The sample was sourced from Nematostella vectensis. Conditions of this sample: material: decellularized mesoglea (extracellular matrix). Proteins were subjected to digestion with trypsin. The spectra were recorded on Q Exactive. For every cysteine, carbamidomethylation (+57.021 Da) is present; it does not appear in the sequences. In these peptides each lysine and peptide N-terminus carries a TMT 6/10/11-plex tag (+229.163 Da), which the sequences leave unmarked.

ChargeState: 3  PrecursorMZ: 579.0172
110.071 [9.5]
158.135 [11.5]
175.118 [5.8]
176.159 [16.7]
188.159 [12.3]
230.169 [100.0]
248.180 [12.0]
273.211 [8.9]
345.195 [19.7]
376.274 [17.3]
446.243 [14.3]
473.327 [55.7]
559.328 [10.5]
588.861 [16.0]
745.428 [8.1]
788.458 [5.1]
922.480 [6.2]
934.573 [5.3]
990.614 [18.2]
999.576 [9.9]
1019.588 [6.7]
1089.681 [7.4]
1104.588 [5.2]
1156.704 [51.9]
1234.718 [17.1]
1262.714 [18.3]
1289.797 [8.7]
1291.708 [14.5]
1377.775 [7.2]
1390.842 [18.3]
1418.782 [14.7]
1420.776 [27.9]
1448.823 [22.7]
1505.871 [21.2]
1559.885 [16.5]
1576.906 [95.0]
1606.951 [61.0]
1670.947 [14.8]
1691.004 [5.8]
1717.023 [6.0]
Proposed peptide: DTISVCKPK
Est. probability: 0.99
Other possibilities: nothing close
Mods: only the fixed ones
Formula: C68[13C]12H138N15[15N]3O21S
Monoisotopic mass: 1734.0318 Da
Precursor error: -1.2 ppm
Intensity explained: 41%
Backbone bonds with an ion: 7 of 8
Neutral mass: 1734.030 Da
Order not fixed by the main ion series: C6-K7
Explained peaks: 376.27 is y1 | 473.33 is y2 | 990.61 is y4 | 1089.68 is y5 | 588.86 is y6²⁺ | 1289.80 is y7 | 1390.84 is y8 | 345.20 is b1 | 446.24 is b2 | 559.33 is b3 | 745.43 is b5 | 1262.71 is b7 | 1234.72 is a7 | 230.17 is tag ion